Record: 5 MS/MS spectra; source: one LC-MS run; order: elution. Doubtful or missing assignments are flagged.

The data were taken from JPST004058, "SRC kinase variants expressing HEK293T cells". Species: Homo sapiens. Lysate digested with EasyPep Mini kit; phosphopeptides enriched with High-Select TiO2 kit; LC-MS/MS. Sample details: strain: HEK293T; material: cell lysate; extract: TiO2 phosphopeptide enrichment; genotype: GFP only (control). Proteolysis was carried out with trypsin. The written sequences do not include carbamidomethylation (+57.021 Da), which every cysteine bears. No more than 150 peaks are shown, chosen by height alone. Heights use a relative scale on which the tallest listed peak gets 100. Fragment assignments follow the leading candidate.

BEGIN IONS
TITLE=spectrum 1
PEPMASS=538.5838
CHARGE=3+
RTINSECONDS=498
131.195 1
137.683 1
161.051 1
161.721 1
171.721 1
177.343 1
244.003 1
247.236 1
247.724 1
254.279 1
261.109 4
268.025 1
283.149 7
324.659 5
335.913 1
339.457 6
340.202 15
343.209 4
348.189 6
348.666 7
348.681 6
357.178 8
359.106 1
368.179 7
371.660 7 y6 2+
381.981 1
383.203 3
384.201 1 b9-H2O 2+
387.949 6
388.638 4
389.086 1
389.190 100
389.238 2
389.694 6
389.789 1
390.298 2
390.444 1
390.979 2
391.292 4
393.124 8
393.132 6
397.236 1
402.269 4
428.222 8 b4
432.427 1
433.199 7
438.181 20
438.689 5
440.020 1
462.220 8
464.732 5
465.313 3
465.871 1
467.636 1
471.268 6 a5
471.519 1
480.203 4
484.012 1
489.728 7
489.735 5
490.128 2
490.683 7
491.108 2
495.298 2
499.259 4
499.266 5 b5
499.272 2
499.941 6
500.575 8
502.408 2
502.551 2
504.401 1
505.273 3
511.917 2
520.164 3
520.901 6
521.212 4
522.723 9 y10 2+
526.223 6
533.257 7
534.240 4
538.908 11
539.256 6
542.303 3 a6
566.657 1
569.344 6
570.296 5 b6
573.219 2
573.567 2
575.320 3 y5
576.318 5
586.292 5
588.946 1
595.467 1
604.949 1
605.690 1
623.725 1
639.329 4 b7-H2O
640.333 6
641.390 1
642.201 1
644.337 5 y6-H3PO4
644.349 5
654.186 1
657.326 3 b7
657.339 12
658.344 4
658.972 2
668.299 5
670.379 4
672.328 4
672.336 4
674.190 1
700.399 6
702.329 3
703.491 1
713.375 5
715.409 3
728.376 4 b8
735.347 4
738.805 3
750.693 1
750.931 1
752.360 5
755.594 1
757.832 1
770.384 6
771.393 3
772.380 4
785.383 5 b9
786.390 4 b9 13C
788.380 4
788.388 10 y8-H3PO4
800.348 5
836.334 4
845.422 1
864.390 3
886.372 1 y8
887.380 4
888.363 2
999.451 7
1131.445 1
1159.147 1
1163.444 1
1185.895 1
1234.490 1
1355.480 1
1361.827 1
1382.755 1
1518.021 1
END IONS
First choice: DRGVAASAGSS[Phospho]GENKK, fair or DRGVAASAGS[Phospho]SGENKK, speculative
Taxon: Homo sapiens | Precursor neutral mass: 1612.730 Da

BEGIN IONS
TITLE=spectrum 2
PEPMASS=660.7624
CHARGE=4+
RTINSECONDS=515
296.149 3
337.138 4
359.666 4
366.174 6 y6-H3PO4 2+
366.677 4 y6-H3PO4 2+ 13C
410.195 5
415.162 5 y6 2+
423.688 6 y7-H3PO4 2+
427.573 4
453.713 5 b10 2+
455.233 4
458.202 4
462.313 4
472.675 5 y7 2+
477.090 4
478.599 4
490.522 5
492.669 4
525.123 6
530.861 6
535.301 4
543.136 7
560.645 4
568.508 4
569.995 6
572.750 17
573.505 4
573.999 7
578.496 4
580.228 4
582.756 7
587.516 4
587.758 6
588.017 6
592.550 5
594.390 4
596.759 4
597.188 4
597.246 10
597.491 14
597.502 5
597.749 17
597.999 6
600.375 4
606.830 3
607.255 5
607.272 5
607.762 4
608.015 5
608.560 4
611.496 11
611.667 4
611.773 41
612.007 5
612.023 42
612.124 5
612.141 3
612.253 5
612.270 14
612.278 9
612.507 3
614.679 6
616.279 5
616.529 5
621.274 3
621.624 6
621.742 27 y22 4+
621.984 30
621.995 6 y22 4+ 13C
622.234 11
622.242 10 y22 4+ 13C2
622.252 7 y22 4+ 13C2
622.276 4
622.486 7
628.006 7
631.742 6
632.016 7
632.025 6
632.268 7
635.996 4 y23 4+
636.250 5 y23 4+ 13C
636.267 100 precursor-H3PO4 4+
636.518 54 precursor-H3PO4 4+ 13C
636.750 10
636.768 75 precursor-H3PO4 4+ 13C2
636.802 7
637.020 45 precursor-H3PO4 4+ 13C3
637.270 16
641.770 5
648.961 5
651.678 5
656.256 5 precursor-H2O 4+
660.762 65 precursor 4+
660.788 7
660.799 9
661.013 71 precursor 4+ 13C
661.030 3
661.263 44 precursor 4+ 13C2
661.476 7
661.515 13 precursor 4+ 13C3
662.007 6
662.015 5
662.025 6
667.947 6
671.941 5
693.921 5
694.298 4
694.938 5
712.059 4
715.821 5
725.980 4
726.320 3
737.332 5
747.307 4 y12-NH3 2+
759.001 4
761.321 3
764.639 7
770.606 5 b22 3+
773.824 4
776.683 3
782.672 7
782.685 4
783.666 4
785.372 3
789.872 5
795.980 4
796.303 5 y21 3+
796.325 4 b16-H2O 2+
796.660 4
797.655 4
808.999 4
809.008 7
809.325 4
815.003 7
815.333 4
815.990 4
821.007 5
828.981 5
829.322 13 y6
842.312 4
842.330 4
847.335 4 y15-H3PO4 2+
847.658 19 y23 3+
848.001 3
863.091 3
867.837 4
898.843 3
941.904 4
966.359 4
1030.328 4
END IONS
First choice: VGPGNHGTEGS[Phospho]GGERHSDTDS[Phospho]DRR, speculative or VGPGNHGT[Phospho]EGSGGERHSDTDS[Phospho]DRR, speculative or VGPGNHGTEGS[Phospho]GGERHSDT[Phospho]DSDRR, speculative or VGPGNHGT[Phospho]EGSGGERHSDT[Phospho]DSDRR, speculative
Precursor neutral mass: 2639.020 Da

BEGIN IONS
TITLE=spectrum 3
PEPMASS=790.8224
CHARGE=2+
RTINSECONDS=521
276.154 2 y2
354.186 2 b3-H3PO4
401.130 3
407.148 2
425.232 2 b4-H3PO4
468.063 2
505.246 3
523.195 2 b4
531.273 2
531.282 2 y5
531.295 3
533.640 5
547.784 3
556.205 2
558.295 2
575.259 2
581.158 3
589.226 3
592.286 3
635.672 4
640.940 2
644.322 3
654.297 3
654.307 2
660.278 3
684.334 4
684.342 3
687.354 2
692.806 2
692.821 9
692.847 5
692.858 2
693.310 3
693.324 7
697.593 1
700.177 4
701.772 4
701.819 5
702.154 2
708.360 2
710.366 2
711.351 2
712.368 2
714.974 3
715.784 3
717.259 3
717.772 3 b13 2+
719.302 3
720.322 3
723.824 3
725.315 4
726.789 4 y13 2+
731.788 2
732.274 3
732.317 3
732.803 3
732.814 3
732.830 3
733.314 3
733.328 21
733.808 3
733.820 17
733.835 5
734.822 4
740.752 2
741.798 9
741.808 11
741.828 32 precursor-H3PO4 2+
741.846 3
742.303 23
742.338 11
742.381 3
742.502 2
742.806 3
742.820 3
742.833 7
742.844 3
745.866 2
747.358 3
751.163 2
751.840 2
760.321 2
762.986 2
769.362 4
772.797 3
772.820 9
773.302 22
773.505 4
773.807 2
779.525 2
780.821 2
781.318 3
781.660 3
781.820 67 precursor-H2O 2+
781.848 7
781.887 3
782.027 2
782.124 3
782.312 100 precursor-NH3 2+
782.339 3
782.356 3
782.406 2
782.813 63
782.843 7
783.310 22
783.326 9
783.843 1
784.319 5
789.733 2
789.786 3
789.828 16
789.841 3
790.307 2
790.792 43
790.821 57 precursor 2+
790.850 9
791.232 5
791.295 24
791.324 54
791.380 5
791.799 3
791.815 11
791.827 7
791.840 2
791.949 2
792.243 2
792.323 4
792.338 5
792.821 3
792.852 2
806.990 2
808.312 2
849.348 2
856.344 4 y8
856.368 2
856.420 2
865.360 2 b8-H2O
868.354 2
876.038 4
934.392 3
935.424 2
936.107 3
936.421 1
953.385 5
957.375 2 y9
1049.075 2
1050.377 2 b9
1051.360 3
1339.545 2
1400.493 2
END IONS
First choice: QRS[Phospho]ATTTGS[Phospho]PGTEK, fair or QRS[Phospho]ATTT[Phospho]GSPGTEK, speculative or QRSAT[Phospho]TTGS[Phospho]PGTEK, speculative
Taxon: Homo sapiens | Precursor neutral mass: 1579.630 Da

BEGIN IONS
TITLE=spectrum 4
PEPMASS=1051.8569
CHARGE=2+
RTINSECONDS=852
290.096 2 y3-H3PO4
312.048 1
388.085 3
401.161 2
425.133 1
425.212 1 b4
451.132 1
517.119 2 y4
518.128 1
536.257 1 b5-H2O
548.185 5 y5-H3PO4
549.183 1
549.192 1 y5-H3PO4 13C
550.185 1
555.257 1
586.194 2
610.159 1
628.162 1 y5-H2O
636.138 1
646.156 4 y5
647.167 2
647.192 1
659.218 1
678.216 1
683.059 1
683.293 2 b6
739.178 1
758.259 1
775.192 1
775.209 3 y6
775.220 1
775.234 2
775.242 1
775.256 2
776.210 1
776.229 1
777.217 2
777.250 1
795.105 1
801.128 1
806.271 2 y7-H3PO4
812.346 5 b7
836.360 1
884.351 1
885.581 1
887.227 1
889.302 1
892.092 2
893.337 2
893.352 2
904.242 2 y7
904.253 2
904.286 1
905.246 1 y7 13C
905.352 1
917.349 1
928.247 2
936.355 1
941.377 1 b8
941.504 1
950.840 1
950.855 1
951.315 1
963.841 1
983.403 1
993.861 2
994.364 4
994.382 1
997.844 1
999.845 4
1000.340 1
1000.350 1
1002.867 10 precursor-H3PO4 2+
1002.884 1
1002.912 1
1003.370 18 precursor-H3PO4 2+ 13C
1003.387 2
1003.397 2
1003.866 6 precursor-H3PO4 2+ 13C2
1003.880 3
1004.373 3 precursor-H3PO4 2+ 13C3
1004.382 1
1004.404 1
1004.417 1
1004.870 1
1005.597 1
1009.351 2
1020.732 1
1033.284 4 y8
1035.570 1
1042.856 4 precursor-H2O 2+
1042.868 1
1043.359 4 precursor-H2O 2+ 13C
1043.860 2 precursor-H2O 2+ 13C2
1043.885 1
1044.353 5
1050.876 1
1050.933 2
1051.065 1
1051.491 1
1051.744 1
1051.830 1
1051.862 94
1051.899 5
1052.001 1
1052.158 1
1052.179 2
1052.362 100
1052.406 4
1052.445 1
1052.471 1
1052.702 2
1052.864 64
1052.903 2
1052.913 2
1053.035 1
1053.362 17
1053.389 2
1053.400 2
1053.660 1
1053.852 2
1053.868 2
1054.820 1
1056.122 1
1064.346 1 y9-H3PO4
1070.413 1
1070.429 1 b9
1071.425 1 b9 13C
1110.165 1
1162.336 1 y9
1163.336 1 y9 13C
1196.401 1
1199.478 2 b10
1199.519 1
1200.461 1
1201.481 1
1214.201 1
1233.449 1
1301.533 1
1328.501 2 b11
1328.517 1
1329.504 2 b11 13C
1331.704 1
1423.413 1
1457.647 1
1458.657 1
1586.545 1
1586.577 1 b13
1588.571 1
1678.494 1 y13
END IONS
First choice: SHVTEEEEEEEEEESDS[Phospho], fair or SHVTEEEEEEEEEES[Phospho]DS, speculative
Taxon: Homo sapiens | Precursor neutral mass: 2101.699 Da

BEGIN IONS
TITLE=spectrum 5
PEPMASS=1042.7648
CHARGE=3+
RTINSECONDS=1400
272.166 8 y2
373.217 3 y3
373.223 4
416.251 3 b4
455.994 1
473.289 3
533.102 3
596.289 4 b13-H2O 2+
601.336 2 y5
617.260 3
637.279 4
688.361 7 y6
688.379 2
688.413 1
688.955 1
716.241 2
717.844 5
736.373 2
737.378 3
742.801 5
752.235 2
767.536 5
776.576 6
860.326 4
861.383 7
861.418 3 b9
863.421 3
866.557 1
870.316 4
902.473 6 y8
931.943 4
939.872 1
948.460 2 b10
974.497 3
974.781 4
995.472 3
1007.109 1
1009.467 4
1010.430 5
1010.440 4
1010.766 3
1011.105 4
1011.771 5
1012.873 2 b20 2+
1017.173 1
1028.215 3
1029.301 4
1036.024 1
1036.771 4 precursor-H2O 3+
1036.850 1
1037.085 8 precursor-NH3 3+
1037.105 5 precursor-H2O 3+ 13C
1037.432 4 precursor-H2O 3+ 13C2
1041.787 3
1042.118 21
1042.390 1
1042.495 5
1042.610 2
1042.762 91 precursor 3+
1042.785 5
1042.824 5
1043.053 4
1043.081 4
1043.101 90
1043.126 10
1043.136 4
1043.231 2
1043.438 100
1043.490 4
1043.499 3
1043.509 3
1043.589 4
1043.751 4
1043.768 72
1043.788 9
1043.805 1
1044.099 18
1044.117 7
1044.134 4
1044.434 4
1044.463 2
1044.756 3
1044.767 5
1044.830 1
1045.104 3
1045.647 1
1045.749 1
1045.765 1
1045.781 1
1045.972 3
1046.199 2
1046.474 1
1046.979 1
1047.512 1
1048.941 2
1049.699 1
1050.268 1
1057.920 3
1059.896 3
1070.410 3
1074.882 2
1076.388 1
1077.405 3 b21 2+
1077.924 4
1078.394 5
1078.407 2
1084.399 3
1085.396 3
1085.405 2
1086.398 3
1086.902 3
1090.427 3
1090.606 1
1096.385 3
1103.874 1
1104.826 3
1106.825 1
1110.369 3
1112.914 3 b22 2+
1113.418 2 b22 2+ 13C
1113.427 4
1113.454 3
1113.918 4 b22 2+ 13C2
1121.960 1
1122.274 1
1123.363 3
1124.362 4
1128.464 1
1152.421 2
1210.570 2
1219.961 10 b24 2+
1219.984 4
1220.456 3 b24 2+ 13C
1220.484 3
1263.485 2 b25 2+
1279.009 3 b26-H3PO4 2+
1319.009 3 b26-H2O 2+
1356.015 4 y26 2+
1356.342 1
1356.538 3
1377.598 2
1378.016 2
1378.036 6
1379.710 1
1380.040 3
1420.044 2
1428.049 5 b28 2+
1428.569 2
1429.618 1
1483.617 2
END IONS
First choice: KVTSPSSSSSSSSSDSES[Phospho]DDEADVSEVTPR, speculative or KVTSPSSSSSS[Phospho]SSSDSESDDEADVSEVTPR, speculative or KVTSPSSSSSSSSSDS[Phospho]ESDDEADVSEVTPR, speculative or KVTSPSSSSSSS[Phospho]SSDSESDDEADVSEVTPR, speculative
Precursor neutral mass: 3125.273 Da